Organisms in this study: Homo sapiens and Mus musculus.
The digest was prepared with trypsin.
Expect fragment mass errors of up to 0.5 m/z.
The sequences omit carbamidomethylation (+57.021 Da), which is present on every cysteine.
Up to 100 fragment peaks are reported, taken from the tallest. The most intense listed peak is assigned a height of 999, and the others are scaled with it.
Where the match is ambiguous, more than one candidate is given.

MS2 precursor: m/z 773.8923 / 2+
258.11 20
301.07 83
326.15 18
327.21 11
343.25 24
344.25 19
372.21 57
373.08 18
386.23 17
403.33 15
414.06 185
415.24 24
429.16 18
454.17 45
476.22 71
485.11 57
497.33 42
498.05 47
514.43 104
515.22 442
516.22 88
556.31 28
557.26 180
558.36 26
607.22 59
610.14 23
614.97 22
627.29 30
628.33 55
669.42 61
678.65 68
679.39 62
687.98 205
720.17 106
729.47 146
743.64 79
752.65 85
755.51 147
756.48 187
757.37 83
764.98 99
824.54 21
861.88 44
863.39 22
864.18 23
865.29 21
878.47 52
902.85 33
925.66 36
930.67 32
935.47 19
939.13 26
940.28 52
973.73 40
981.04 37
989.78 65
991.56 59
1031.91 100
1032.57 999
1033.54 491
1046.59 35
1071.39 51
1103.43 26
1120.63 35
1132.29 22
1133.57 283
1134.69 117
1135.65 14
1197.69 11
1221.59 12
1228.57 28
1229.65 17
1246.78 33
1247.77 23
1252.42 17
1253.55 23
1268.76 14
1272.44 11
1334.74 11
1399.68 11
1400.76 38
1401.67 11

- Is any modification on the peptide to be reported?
  Yes. What should be reported: carbamylation on the N-terminus.

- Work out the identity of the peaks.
  476.22: y4, 607.22: y5 +M, 720.17: y6 +I, 1032.57: y9 +PSQ, 1133.57: y10 +T, 1246.78: y11 +L, 687.98: y12++ +Q, 301.07: b2 +(carb)-EQ, 414.06: b3 +L, 515.22: b4 +T, 1071.39: b9, 1400.76: b12 +SLE, 258.11: y2-H2O, 372.21: y3-NH3, 1228.57: y11-H2O, 497.33: b4-H2O, 1253.55: b11-H2O, 764.98: prec-H2O++, 373.08: y3-NH3 isotope, 415.24: b3 isotope, 516.22: b4 isotope, 1033.54: y9 isotope, 1134.69: y10 isotope, 1247.77: y11 isotope, 1401.67: b12 isotope

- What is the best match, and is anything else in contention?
  (carb)-EQLTPSQIMSLEK - 0.90

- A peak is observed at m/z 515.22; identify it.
  m/z 515.22: b4, the first 4 residues (EQLT), charge 1+.